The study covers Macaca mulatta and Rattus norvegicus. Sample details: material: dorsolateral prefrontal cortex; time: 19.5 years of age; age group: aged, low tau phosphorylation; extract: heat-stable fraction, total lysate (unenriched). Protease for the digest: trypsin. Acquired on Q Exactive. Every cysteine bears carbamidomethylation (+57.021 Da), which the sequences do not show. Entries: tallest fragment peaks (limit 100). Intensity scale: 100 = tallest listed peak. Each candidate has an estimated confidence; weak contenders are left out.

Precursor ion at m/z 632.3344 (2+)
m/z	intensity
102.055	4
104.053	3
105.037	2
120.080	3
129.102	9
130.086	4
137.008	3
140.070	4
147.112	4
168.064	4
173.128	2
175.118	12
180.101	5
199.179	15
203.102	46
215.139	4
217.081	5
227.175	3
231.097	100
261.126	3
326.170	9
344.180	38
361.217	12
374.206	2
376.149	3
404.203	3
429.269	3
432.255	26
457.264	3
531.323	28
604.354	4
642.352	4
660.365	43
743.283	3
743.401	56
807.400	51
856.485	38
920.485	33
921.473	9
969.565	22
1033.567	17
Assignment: TELLM[Oxidation]EVASVR
Probability correct: 99%
Modifications: oxidation on M5
Molecular formula: C53H94N14O19S
Calculated monoisotopic mass: 1262.6540 Da
Cleavages seen: 8 of 10
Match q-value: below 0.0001
Peaks accounted for: 175.118 -> y1 +R, 361.217 -> y3 +SV, 432.255 -> y4 +A, 531.323 -> y5 +V, 660.365 -> y6 +E, 807.400 -> y7 +M[Oxidation], 404.203 -> y7 2+, 920.485 -> y8 +L, 1033.567 -> y9 +L, 231.097 -> b2 +TE, 344.180 -> b3 +L, 457.264 -> b4 +L, 642.352 -> y6-H2O, 743.401 -> y7-CH4SO, 856.485 -> y8-CH4SO, 969.565 -> y9-CH4SO, 326.170 -> b3-H2O, 203.102 -> a2, 429.269 -> a4, 199.179 -> internal LL-CO, 227.175 -> internal LL, 261.126 -> internal LM[Oxidation], 374.206 -> internal LLM[Oxidation], 376.149 -> internal M[Oxidation]EV, 102.055 -> imm. E, 104.053 -> imm. M